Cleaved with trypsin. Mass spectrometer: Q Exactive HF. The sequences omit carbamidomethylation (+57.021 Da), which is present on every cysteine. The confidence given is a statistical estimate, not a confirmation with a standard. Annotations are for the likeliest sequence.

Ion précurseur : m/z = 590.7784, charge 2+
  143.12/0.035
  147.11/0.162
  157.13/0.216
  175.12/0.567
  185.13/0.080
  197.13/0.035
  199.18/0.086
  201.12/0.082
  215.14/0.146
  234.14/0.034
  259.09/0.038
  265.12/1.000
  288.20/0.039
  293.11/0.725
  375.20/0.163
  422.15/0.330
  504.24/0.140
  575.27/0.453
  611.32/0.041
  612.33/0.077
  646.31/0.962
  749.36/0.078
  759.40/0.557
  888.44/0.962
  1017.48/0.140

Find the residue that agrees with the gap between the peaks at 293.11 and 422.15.
Between the peaks lies a gap of 129.04, matching glutamate (E), for which the residue mass is 129.04.

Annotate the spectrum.
int(LA-CO) 157.13; y1 175.12; int(LA) 185.13; int(EE) 259.09; a2 265.12; b2 293.11; y3 375.20; b3 422.15; y4 504.24; y5 575.27; y6 646.31; y7 759.40; y8 888.44; y9 1017.48

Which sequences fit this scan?
YEELAAEAER
Reliability: 99%

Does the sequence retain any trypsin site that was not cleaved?
No, none.

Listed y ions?
y1, y3, y4, y5, y6, y7, y8 and y9.

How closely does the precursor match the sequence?
We calculate m/z 590.7777, so the error is +1.2 ppm.

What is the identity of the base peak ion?
m/z 265.12 is identified as a2, representing the first 2 residues (YE), charge 1+, minus CO.